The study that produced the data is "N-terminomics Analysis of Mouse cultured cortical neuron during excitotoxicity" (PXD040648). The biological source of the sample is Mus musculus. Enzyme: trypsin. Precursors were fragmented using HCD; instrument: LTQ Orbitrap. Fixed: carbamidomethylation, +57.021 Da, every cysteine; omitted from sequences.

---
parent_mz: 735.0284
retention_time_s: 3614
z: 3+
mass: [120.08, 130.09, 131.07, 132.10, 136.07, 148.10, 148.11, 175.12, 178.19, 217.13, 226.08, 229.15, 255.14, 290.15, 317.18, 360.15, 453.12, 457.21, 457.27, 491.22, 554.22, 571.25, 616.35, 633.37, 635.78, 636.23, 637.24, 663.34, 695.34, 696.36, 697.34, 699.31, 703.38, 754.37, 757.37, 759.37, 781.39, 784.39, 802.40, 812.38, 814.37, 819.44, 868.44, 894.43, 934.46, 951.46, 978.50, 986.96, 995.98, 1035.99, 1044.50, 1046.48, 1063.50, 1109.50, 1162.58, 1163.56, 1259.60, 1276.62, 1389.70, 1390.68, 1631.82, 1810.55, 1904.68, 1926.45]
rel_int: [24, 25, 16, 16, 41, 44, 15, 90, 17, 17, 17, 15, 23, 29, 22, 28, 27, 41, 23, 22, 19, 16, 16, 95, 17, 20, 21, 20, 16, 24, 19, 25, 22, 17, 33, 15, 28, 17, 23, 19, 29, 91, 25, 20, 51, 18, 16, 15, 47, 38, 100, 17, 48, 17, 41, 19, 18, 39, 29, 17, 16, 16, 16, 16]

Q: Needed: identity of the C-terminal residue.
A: Arginine, symbol R.

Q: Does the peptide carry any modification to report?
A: Yes - dimethylation on the N-terminus and dimethylation on K17.

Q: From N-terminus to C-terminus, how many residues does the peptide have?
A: A total of 19 residues.

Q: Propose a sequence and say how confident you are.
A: [Dimethyl]-SPPFDNQLNVEDADSTK[Dimethyl]NR, 90%

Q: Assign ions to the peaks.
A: immonium F = 120.08, y1 = 175.12, y5++ = 317.18, PPFD internal = 457.21, PPFDN internal = 571.25, y5-NH3 = 616.35, y5 = 633.37, y12++ = 695.34, PPFDNQ internal = 699.31, y13++ = 759.37, y7-NH3 = 802.40, b7 = 814.37, y7 = 819.44, y8 = 934.46, y17-H2O++ = 986.96, y17++ = 995.98, y18-NH3++ = 1035.99, y18++ = 1044.50, y9-NH3 = 1046.48, y9 = 1063.50, y10 = 1162.58, y11-NH3 = 1259.60, y11 = 1276.62, y12 = 1389.70, y14 = 1631.82

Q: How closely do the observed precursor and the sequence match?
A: The theoretical m/z is 735.0257, which gives an error of +3.7 ppm.

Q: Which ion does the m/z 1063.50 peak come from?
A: m/z 1063.50 is y9: the last 9 residues (EDADSTKNR), charge 1+.